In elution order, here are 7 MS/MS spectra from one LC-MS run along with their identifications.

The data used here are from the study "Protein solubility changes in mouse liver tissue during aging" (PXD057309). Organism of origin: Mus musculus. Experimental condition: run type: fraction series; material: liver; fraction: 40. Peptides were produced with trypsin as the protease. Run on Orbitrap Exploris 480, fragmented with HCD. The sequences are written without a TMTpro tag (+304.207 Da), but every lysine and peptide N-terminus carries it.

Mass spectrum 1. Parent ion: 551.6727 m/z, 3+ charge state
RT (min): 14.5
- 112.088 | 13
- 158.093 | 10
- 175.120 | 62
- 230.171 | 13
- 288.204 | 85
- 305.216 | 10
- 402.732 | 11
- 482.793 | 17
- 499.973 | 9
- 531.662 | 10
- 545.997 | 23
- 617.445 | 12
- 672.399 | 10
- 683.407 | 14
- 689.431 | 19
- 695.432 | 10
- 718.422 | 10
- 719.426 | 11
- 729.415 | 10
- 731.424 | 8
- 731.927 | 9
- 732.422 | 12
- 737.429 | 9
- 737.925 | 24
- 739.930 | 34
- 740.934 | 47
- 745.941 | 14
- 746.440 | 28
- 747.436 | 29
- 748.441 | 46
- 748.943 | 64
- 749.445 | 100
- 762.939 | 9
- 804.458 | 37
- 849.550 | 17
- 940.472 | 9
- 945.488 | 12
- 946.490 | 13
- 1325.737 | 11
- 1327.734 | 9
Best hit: LRDDKELR (98%)
Formula: C59[13C]14H127N17[15N]4O21
Neutral mass: 1651.996 Da
Stretches of unproven order: L1-D3, K5-E6
Ions assigned: 112.088 [imm(R-NH3)], 158.093 [y1-NH3], 175.120 [y1], 288.204 [y2], 305.216 [cleaved tag], 402.732 [b4^2+], 482.793 [y5^2+], 545.997 [precursor-NH3^3+], 672.399 [b3-NH3], 683.407 [b6^2+], 689.431 [b3], 804.458 [b4], 849.550 [y4]

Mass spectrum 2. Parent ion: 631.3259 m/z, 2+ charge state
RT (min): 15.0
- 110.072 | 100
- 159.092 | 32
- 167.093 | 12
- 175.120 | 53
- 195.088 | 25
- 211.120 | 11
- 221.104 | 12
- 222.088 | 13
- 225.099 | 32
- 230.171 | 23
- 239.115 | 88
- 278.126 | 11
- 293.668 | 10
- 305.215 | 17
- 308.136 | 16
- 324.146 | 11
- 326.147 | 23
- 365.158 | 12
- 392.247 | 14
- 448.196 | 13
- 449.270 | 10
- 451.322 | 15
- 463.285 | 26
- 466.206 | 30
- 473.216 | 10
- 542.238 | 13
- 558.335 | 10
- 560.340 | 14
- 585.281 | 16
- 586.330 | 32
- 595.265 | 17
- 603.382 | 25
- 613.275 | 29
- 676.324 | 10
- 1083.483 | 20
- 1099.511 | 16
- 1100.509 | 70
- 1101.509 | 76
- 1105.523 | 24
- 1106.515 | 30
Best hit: GSHWWER (90%)
Formula: C52[13C]7H81N15[15N]2O14
Neutral mass: 1260.637 Da
Stretches of unproven order: G1-S2, W4-E6
Ions assigned: 110.072 [imm(H)], 159.092 [imm(W)], 175.120 [y1], 305.215 [cleaved tag], 449.270 [b2], 473.216 [y3-NH3], 558.335 [a3], 586.330 [b3], 676.324 [y4]

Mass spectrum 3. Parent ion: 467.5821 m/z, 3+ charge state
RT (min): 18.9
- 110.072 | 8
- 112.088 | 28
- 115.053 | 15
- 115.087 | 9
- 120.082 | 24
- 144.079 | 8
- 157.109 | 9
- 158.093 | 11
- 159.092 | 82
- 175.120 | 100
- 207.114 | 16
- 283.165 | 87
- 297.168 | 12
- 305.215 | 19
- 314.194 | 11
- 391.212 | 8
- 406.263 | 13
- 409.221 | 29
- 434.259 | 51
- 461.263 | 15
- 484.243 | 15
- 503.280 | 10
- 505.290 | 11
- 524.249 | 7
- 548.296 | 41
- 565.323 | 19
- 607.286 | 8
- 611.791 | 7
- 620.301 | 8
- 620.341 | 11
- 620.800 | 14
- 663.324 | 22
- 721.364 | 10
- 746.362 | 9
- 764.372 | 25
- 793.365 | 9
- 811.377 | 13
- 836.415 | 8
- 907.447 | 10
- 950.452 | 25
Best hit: EWTDSFRR (99%)
Formula: C56[13C]7H94N16[15N]2O18
Neutral mass: 1399.724 Da
Stretches of unproven order: T3-D4, S5-R7
Ions assigned: 112.088 [imm(R-NH3)], 120.082 [imm(F)], 157.109 [y1-H2O], 158.093 [y1-NH3], 159.092 [imm(W)], 175.120 [y1], 283.165 [y4^2+], 305.215 [cleaved tag], 314.194 [y2-NH3], 391.212 [int SFR], 406.263 [a1], 434.259 [b1], 461.263 [y3-NH3], 484.243 [y7^2+], 548.296 [y4-NH3], 565.323 [y4], 620.341 [b2], 663.324 [y5-NH3], 764.372 [y6-NH3], 836.415 [b4], 950.452 [y7-NH3]

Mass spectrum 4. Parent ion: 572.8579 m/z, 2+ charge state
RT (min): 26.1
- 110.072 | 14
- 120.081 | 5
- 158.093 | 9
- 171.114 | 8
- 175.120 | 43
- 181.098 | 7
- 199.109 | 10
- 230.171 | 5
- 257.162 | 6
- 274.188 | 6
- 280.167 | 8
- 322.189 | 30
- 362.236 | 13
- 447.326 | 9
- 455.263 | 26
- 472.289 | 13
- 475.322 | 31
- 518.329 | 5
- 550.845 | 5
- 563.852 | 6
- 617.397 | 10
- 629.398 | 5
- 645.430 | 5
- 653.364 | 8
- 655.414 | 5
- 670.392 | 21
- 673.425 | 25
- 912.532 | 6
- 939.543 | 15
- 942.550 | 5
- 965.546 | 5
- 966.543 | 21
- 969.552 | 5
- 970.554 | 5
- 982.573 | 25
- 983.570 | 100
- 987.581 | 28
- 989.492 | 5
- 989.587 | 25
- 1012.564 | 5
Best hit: GLPTPTVR (99%)
Formula: C45[13C]7H90N12[15N]2O14
Neutral mass: 1143.701 Da
Stretches of unproven order: P3-T4, P5-T6
Ions assigned: 158.093 [y1-NH3], 175.120 [y1], 257.162 [y2-NH3], 274.188 [y2], 362.236 [b1], 447.326 [a2], 455.263 [y4-NH3], 472.289 [y4], 475.322 [b2], 563.852 [precursor-H2O^2+], 645.430 [a4], 653.364 [y6-NH3], 655.414 [b4-H2O], 670.392 [y6], 673.425 [b4]

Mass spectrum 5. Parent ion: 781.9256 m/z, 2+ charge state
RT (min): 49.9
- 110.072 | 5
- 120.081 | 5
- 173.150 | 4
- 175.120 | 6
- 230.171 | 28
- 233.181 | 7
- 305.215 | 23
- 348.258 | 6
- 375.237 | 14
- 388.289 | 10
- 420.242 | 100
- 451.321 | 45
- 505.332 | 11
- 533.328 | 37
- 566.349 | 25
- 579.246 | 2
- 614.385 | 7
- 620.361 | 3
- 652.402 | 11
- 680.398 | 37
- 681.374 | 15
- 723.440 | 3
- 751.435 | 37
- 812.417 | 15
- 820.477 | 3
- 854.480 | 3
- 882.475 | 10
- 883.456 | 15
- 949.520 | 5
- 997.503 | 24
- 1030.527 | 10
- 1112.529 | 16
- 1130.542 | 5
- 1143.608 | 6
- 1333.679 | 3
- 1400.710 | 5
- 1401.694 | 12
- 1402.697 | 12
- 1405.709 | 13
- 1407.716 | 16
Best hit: DIFAMDDK (99%)
Formula: C57[13C]14H113N11[15N]4O21S
Neutral mass: 1561.837 Da
Stretches of unproven order: none
Ions assigned: 120.081 [imm(F)], 305.215 [cleaved tag], 420.242 [b1], 451.321 [y1], 505.332 [a2], 533.328 [b2], 566.349 [y2], 652.402 [a3], 680.398 [b3], 681.374 [y3], 723.440 [a4], 751.435 [b4], 812.417 [y4], 854.480 [a5], 882.475 [b5], 883.456 [y5], 997.503 [b6], 1030.527 [y6], 1112.529 [b7], 1143.608 [y7]

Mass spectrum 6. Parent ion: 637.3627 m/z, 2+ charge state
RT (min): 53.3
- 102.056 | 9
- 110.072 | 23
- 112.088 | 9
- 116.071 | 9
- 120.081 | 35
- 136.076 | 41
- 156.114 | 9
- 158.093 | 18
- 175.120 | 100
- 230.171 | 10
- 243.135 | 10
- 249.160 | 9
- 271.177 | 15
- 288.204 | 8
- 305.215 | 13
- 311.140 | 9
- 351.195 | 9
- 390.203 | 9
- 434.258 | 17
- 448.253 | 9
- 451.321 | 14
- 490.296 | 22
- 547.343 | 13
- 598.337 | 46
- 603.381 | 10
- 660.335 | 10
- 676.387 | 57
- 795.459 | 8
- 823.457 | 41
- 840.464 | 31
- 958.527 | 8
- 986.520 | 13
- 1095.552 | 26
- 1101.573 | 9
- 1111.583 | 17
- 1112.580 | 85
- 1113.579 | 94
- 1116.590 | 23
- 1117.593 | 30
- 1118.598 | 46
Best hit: ELEFYLR (99%)
Formula: C54[13C]7H93N11[15N]2O16
Neutral mass: 1272.711 Da
Stretches of unproven order: none
Ions assigned: 102.056 [imm(E)], 112.088 [imm(R-NH3)], 120.081 [imm(F)], 136.076 [imm(Y)], 158.093 [y1-NH3], 175.120 [y1], 243.135 [int LE], 271.177 [y2-NH3], 288.204 [y2], 305.215 [cleaved tag], 311.140 [int FY], 390.203 [int LEF], 434.258 [b1], 547.343 [b2], 598.337 [y4], 676.387 [b3], 795.459 [a4], 823.457 [b4], 840.464 [y6], 958.527 [a5], 986.520 [b5]

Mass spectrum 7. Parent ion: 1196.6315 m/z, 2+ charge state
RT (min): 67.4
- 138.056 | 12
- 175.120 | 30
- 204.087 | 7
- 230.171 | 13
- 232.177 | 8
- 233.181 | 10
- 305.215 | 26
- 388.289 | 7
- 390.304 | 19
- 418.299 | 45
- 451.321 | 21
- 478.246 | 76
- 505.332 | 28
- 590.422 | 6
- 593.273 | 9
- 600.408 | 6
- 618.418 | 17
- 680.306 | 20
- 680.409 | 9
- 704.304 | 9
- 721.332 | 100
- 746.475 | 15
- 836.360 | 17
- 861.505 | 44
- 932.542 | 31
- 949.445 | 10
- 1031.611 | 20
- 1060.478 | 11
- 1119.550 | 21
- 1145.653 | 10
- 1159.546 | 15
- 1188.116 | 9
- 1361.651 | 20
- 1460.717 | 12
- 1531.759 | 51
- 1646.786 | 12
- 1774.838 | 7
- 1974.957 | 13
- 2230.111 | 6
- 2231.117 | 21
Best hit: LSLQDAVNQGLIDQDMATR (99%)
Formula: C94[13C]7H171N27[15N]2O35S
Neutral mass: 2391.248 Da
Stretches of unproven order: G10-L11, M16-T18
Ions assigned: 175.120 [y1], 305.215 [cleaved tag], 390.304 [a1], 418.299 [b1], 478.246 [y4], 505.332 [b2], 590.422 [a3], 593.273 [y5], 600.408 [b3-H2O], 618.418 [b3], 704.304 [y6-NH3], 721.332 [y6], 746.475 [b4], 836.360 [y7], 861.505 [b5], 932.542 [b6], 949.445 [y8], 1031.611 [b7], 1119.550 [y10], 1145.653 [b8], 1188.116 [precursor-NH3^2+], 1361.651 [y12], 1460.717 [y13], 1531.759 [y14], 1646.786 [y15], 1774.838 [y16], 1974.957 [y18]